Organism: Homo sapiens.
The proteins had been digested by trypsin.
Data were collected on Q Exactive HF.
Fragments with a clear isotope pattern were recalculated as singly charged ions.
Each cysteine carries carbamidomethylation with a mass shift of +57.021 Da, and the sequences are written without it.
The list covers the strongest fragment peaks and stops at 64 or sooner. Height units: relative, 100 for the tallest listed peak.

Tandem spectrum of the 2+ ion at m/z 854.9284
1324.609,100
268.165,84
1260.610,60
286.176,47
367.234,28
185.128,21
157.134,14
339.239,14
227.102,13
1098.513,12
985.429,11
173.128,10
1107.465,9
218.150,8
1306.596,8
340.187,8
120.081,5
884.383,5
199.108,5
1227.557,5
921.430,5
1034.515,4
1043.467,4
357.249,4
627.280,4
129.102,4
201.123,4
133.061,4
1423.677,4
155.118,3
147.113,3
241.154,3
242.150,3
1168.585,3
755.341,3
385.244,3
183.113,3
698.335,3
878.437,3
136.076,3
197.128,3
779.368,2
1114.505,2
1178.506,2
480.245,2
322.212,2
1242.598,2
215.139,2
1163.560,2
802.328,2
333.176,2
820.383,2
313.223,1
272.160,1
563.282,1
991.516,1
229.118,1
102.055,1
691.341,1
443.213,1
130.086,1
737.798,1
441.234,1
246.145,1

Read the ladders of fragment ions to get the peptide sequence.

For precursor m/z 854.9284 and charge 2+: neutral mass 1707.842 Da.

The y ions, taken from the C-terminus, build up from water plus a proton (19.018):
y1 147.113: +128.095 = K
y2 218.150: +71.037 = A
y3 333.176: +115.026 = D
y4 480.245: +147.069 = F
y5 627.280: +147.035 = M(+15.99)
y6 755.341: +128.061 = Q
y7 884.383: +129.042 = a gap consistent with E
y8 985.429: +101.046 = T
y9 1098.513: +113.084 = L/I
y10 1227.557: +129.044 = E
y11 1324.609: +97.052 = P
y12 1423.677: +99.068 = V
From the end of the y ladder to the whole peptide (MH+): 285.17 = residues not identified by this step

b series from the N-terminal end, starting value H+ (1.007):
b2 185.128: +184.121 = a gap (could be A + L/I, in either order)
b3 286.176: +101.048 = T
b4 385.244: +99.068 = V

Partial sequence: <184.121>TVPELT<129.042>QM[Oxidation]FDAK. Any L could be I.

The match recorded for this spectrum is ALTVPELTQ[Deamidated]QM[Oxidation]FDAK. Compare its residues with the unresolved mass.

AL accounts for the 184.121 gap (calc. 184.121).
Q[Deamidated] accounts for the 129.042 gap (calc. 129.043).
Peptide mass: 1707.839 Da (calculated).

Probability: 95%
Labelled peaks: 102.055 -> imm. E; 120.081 -> imm. F; 129.102 -> y1-H2O; 130.086 -> y1-NH3; 147.113 -> y1; 157.134 -> a2; 185.128 -> b2; 197.128 -> internal VP; 199.108 -> internal PE-CO; 201.123 -> y2-NH3; 215.139 -> internal LT; 218.150 -> y2; 227.102 -> internal PE; 268.165 -> b3-H2O; 286.176 -> b3; 333.176 -> y3; 340.187 -> internal PEL; 357.249 -> a4; 367.234 -> b4-H2O; 385.244 -> b4; 441.234 -> internal PELT; 480.245 -> y4; 563.282 -> y5-CH4SO; 627.280 -> y5; 691.341 -> y6-CH4SO; 698.335 -> internal PELTQ[Deamidated]Q; 755.341 -> y6; 820.383 -> y7-CH4SO; 884.383 -> y7; 921.430 -> y8-CH4SO; 985.429 -> y8; 1034.515 -> y9-CH4SO; 1098.513 -> y9; 1163.560 -> y10-CH4SO; 1227.557 -> y10; 1260.610 -> y11-CH4SO; 1306.596 -> y11-H2O; 1324.609 -> y11; 1423.677 -> y12